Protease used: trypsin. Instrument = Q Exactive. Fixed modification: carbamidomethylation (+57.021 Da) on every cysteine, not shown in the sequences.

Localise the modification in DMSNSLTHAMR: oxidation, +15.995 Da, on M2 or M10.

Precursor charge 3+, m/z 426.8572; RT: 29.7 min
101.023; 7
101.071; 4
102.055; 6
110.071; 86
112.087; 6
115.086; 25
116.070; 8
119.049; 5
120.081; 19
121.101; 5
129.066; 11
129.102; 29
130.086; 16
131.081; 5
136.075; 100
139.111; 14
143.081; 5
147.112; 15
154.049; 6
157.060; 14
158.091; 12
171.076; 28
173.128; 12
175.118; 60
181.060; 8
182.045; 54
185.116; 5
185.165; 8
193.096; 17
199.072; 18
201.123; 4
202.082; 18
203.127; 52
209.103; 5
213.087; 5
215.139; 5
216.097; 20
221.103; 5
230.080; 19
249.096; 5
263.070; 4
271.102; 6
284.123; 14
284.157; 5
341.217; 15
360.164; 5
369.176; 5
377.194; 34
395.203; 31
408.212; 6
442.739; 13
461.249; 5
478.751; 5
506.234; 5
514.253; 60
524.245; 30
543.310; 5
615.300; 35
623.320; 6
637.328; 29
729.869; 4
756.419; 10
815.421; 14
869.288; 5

There is a fit between y3 at 377.194, y4 at 514.253 and y5 at 615.300 and M2, and none between y3 at 377.194, y4 at 514.253 and y5 at 615.300 and M10. Modified at M2: DM(ox)SNSLTHAMR.

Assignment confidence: high, 99%
Assigned peaks: Imm-H (110.071), Imm-R-NH3 (112.087), y1-NH3 (158.091), y1 (175.118), b2-CH4SO (199.072), b2 (263.070), y3 (377.194), y7²⁺ (408.212), y4 (514.253), y5 (615.300), y7 (815.421)